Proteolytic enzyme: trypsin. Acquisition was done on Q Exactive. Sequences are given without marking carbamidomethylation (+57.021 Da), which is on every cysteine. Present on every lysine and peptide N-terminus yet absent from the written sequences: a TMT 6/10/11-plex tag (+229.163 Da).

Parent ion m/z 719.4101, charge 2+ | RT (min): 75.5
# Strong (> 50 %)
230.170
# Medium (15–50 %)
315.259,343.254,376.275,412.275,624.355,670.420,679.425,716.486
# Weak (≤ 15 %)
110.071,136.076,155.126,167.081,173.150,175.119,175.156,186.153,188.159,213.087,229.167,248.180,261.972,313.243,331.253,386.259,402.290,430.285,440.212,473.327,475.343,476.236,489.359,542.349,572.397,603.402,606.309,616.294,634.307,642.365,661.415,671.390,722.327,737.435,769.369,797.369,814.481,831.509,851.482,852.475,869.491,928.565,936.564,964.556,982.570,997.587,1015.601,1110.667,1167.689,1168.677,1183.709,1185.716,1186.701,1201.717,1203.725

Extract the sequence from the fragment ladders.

Precursor (2+) at m/z 719.4101: neutral mass 1436.806 Da.

y ions in order from the C-terminus, measured from water plus a proton (19.018):
y1 376.275: +357.257 = K(+229.16)
y2 489.359: +113.084 = L/I
y3 603.402: +114.043 = N
y4 716.486: +113.084 = L/I
y5 831.509: +115.023 = D
y6 928.565: +97.056 = P
Gap from the last y ion to MH+: 509.25 = an unassigned stretch

b ladder as read from the N-terminus, with a proton (1.007) as the base:
b1 343.254: +342.247 = L/I with the terminal +229.16
b 722.327: +379.073 = an unassigned stretch

Between the cleavages of b 343.254 and y 928.565, by the precursor mass: 167.00 = S(+79.97)

Answer: the peptide is IS(ph)PDLNIK, with calculated mass 1436.805 Da. The masses do not tell L from I, so that choice is not read from the ladders.

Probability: 0.99
Matched peaks:
y1 376.275
y2 489.359
y3 603.402
y4 716.486
y5 831.509
y6 928.565
b1 343.254
b4 722.327
y5-NH3 814.481
y7-H3PO4 997.587
b2-H3PO4 412.275
b4-H3PO4 624.355
b5-H3PO4 737.435
b6-H3PO4 851.482
a1 315.259
precursor-H3PO4²⁺ 670.420
int PD 213.087
int PDLN 440.212
whole tag 230.170